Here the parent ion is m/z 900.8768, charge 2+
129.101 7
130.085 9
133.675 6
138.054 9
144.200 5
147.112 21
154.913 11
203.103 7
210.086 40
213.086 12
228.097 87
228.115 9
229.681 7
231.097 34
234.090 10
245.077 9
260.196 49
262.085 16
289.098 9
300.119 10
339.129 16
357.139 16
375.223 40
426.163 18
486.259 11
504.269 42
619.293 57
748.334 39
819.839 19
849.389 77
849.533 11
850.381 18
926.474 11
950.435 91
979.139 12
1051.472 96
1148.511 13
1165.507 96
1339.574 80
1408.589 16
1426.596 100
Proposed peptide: GSTESC[Propionamide]NTTTEDEDLK
Confidence: confident
Modified residues: propionamide on C6
Elemental formula: C69H113N19O35S
Calculated mass: 1799.7367 Da
Error: +1.3 ppm
Bond coverage: 12 of 15
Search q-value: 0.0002
Organism: Homo sapiens
Neutral mass: 1799.739 Da
Residues the ladder does not order: G1-E4
Assigned peaks:
  129.10 y1-18
  130.09 y1-17
  147.11 y1
  203.10 internal TT
  213.09 internal TE-18
  228.10 b3-18
  231.10 internal TE
  234.09 internal SC[Propionamide]-28
  245.08 internal ED
  260.20 y2
  262.09 internal SC[Propionamide]
  289.10 internal C[Propionamide]N
  357.14 b4-18
  375.22 y3
  486.26 y4-18
  504.27 y4
  619.29 y5
  748.33 y6
  819.84 y14-18^2
  849.39 y7
  950.44 y8
  1051.47 y9
  1148.51 y10-17
  1165.51 y10
  1339.57 y11
  1408.59 y12-18
  1426.60 y12

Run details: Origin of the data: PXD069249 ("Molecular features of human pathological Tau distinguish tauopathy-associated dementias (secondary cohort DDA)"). Derived from Homo sapiens. Digestion: trypsin. The mass spectrometer used was Q Exactive HF, with HCD as the fragmentation method.